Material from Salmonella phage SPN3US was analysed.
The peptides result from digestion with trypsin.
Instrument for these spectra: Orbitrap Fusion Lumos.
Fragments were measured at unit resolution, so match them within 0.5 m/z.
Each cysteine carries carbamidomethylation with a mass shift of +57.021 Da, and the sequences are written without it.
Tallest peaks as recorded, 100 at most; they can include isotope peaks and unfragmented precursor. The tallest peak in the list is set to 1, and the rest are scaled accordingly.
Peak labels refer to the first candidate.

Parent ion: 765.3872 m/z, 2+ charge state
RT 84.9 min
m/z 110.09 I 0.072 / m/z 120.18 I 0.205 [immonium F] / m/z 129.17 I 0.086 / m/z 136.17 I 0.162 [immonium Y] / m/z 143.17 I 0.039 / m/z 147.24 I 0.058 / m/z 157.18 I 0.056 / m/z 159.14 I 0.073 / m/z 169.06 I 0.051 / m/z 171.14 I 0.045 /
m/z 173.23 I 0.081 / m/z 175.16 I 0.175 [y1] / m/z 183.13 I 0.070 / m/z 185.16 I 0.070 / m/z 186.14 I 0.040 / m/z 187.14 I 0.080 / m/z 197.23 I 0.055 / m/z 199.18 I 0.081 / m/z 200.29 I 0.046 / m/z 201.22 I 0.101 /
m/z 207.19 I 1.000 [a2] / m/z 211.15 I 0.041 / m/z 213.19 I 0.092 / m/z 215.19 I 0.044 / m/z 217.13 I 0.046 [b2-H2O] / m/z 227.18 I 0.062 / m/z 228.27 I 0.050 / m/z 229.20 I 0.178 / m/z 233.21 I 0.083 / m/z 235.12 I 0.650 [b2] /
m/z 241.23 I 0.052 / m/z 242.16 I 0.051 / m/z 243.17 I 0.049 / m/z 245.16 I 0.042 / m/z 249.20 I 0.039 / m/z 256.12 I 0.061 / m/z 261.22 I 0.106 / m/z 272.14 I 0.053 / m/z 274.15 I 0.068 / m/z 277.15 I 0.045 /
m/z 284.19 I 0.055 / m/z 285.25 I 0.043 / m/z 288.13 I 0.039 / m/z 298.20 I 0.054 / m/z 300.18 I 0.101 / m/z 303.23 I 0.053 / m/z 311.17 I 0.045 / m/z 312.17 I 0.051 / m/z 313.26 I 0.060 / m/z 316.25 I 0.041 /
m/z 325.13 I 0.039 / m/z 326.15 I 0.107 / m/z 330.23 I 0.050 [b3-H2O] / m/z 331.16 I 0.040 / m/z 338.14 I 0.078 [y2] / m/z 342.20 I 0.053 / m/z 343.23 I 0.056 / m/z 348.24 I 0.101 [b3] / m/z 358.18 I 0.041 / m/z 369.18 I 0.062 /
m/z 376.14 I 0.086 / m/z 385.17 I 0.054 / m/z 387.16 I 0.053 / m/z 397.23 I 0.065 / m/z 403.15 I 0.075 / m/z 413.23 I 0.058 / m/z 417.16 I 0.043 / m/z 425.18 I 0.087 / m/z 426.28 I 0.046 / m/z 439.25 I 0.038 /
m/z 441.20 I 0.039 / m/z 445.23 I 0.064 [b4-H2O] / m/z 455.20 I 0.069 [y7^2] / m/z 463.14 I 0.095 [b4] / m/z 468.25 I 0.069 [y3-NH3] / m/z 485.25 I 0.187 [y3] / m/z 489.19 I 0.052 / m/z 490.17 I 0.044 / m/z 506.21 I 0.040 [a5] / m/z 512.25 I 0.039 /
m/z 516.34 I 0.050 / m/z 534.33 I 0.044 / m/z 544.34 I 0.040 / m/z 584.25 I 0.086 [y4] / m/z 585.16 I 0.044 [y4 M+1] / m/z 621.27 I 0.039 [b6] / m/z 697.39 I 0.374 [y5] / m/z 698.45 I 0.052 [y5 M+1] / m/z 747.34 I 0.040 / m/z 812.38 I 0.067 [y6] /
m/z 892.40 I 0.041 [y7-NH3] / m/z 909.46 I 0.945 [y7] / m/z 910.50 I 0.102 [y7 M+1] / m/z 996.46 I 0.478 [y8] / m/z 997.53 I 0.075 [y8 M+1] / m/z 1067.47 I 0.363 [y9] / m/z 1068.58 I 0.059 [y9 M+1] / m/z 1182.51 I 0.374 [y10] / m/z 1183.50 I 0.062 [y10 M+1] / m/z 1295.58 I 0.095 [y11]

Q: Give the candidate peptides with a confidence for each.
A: SFLDASPDLVFYR, probability 0.99

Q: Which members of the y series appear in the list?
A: y1, y2, y3, y4, y5, y6, y7, y8, y9, y10 and y11.

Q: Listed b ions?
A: b2, b3, b4 and b6.

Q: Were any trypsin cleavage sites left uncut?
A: Zero.

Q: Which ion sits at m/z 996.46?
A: m/z 996.46 = y8; the last 8 residues (SPDLVFYR), charge 1+.